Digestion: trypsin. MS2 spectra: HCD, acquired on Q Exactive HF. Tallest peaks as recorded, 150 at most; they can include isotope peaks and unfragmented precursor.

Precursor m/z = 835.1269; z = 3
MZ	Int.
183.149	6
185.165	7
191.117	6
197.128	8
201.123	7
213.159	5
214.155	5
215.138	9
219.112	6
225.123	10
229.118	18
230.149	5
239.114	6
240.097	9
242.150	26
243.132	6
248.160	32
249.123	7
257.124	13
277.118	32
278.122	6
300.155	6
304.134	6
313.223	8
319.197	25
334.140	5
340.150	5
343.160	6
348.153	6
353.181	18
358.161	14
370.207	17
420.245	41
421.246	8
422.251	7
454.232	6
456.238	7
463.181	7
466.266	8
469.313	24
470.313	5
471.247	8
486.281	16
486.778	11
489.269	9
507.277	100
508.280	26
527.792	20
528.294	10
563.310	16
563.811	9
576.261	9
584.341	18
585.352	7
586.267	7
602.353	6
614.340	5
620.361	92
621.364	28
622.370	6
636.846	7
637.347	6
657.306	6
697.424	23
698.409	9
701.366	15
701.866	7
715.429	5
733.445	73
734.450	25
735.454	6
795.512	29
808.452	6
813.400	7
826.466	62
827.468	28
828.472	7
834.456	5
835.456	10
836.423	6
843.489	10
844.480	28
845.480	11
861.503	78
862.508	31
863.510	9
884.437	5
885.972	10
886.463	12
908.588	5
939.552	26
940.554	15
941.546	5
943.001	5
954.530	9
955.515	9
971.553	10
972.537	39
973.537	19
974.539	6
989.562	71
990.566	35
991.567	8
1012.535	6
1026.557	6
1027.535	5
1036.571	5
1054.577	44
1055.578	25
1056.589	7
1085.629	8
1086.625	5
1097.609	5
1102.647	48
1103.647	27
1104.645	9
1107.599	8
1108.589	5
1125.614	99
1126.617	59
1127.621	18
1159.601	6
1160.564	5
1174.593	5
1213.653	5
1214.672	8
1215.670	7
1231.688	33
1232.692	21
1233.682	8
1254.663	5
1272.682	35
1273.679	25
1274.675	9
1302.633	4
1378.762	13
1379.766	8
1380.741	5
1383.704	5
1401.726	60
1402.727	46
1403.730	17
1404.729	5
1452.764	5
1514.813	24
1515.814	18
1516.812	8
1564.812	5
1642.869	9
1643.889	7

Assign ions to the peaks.
int AF-CO at 191.117 | int LS at 201.123 | int LQ-CO at 214.155 | int LE-CO at 215.138 | int AF at 219.112 | int LE-H2O at 225.123 | int DL at 229.118 | y2-H2O at 230.149 | int LQ at 242.150 | int LE at 243.132 | y2 at 248.160 | int FE-CO at 249.123 | int QQ at 257.124 | int FE at 277.118 | int FE M+1 at 278.122 | int IDA at 300.155 | b3 at 313.223 | y3 at 319.197 | int DAF at 334.140 | int DLE-H2O at 340.150 | int AGVD at 343.160 | int AFE at 348.153 | int DLE at 358.161 | int LQQ at 370.207 | y4 at 420.245 | y4 M+1 at 421.246 | int DAFE at 463.181 | b5 at 469.313 | b5 M+1 at 470.313 | int DLEI at 471.247 | y9-H2O++ at 486.281 | y9-H2O++ M+1 at 486.778 | y5-H2O at 489.269 | y5 at 507.277 | y5 M+1 at 508.280 | b10++ at 527.792 | b10++ M+1 at 528.294 | b11++ at 563.310 | b11++ M+1 at 563.811 | b6 at 584.341 | y6-H2O at 602.353 | y6 at 620.361 | y6 M+1 at 621.364 | y6 M+2 at 622.370 | b12++ at 636.846 | b12++ M+1 at 637.347 | b7 at 697.424 | b13++ at 701.366 | b13++ M+1 at 701.866 | y7-H2O at 715.429 | y7 at 733.445 | y7 M+1 at 734.450 | y7 M+2 at 735.454 | b8-H2O at 808.452 | b8 at 826.466 | b8 M+1 at 827.468 | b8 M+2 at 828.472 | y8-H2O at 843.489 | y8-NH3 at 844.480 | y8-NH3 M+1 at 845.480 | y8 at 861.503 | y8 M+1 at 862.508 | y8 M+2 at 863.510 | b16++ at 885.972 | b9 at 939.552 | b9 M+1 at 940.554 | y9-H2O at 971.553 | y9-NH3 at 972.537 | y9-NH3 M+1 at 973.537 | y9-NH3 M+2 at 974.539 | y9 at 989.562 | y9 M+1 at 990.566 | y9 M+2 at 991.567 | b10-H2O at 1036.571 | b10 at 1054.577 | b10 M+1 at 1055.578 | b10 M+2 at 1056.589 | y10-NH3 at 1085.629 | y10-NH3 M+1 at 1086.625 | y10 at 1102.647 | y10 M+1 at 1103.647 | y10 M+2 at 1104.645 | b11-H2O at 1107.599 | b11-NH3 at 1108.589 | b11 at 1125.614 | b11 M+1 at 1126.617 | b11 M+2 at 1127.621 | y11-NH3 at 1214.672 | y11-NH3 M+1 at 1215.670 | y11 at 1231.688 | y11 M+1 at 1232.692 | b12-H2O at 1254.663 | b12 at 1272.682 | b12 M+1 at 1273.679 | b12 M+2 at 1274.675 | y12 at 1378.762 | y12 M+1 at 1379.766 | b13-H2O at 1383.704 | b13 at 1401.726 | b13 M+1 at 1402.727 | b13 M+2 at 1403.730 | b13 M+3 at 1404.729 | b14 at 1514.813 | b14 M+1 at 1515.814 | b14 M+2 at 1516.812 | y14 at 1564.812 | b15 at 1642.869

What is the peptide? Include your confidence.
  KLAGVDLEIDAFELQQILSTATK: very strong

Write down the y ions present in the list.
y2, y3, y4, y5, y6, y7, y8, y9, y10, y11, y12 and y14.

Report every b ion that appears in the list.
b3, b5, b6, b7, b8, b9, b10, b11, b12, b13, b14, b15 and b16.

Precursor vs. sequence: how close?
Calculated m/z: 835.1266; error: +0.3 ppm.

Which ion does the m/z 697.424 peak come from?
m/z 697.424 represents b7, namely the first 7 residues (KLAGVDL), charge 1+.